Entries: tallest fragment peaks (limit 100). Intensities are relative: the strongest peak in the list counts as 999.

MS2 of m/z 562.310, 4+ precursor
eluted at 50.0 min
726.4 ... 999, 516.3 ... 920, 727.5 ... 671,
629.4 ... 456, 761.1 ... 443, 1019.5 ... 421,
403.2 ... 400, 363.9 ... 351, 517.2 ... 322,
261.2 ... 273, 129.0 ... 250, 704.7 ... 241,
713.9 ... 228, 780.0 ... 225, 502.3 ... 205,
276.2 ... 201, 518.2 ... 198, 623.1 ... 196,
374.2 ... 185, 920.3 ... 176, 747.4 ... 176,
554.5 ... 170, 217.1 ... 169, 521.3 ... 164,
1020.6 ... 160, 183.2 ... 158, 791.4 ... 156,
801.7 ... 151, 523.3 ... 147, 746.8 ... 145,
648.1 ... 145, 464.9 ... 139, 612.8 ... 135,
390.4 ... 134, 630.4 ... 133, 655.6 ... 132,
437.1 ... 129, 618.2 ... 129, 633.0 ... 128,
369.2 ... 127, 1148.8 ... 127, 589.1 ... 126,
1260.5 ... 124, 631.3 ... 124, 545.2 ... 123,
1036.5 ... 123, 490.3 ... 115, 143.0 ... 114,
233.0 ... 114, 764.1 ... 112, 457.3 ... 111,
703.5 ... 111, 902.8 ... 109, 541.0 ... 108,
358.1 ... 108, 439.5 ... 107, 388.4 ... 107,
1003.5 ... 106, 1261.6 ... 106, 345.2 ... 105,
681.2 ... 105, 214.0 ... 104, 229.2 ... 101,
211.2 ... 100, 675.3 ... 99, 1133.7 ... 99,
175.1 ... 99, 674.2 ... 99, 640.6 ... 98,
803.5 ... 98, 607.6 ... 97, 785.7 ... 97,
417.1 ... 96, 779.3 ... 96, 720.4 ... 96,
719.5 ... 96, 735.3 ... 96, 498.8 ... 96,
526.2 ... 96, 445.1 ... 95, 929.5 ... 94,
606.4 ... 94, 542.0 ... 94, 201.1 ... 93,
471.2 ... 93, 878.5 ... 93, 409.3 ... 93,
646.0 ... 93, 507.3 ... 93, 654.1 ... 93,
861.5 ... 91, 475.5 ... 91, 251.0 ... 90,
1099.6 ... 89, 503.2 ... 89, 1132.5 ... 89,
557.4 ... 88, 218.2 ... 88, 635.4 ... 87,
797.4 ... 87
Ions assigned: 175.1 (y1 +R), 403.2 (y3 +NN), 516.3 (y4 +L), 629.4 (y5 +L), 726.4 (y6 +P), 363.9 (y6^2+), 1099.6 (y9 +PYI), 764.1 (y13^2+), 929.5 (y16^2+ +EDS), 276.2 (b2 +FK), 720.4 (b6), 791.4 (b7 +A), 1019.5 (b9 +EV), 761.1 (b13^2+), 1036.5 (b18^2+), 490.3 (a4), 517.2 (y4 13C), 630.4 (y5 13C), 1020.6 (b9 13C)
Shortlist:
1. FKLEDSAEVKPYIPLLNNR (99%)
Molecular formula: C103H164N26O30; Share of listed intensity explained: 35%; Cleavages seen: 11 of 18; Order taken from the database: F1-K2, E4-S6, E8-V9, P11-I13

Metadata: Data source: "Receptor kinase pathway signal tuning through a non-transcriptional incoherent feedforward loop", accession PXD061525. Taxon: Arabidopsis thaliana. The sample: treatment: CLE45 peptide; material: roots; dose: 20 nM; time: 3 h treatment; extract: anti-GFP immunoprecipitate, gel lane 15-250 kDa. Proteins were proteolysed with trypsin. Instrument of acquisition: Orbitrap Fusion. Low-resolution MS/MS; allow 0.5 m/z on fragment masses.